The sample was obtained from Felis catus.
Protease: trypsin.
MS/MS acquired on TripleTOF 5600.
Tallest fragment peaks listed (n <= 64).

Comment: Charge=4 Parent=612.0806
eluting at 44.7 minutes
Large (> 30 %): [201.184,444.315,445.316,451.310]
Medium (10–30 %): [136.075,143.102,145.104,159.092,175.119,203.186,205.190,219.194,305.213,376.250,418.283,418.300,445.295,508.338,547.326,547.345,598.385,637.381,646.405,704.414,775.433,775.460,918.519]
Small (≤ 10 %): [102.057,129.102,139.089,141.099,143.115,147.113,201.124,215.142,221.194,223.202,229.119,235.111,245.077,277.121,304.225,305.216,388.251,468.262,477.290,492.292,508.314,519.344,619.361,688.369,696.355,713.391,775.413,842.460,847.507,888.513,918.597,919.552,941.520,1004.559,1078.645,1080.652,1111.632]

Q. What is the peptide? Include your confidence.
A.
- [iTRAQ8plex]-LEVELGNM[Oxidation]QGLVEDFK[iTRAQ8plex] - 99%

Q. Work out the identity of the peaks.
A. {"451.310": "y1", "547.345": "b2", "775.460": "b4", "305.213": "intact tag", "646.405": "b3", "418.300": "b1", "598.385": "y2", "519.344": "a2", "842.460": "y4", "941.520": "y5", "1111.632": "y7"}

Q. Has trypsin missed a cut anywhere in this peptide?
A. No missed sites.

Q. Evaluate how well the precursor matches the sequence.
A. The computed m/z is 612.0843; the error is therefore -6.1 ppm.

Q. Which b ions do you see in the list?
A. b1, b2, b3 and b4.

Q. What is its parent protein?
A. Keratin, type II cytoskeletal 8 (KRT8, A0ABI8AMH6), residues 206 to 221.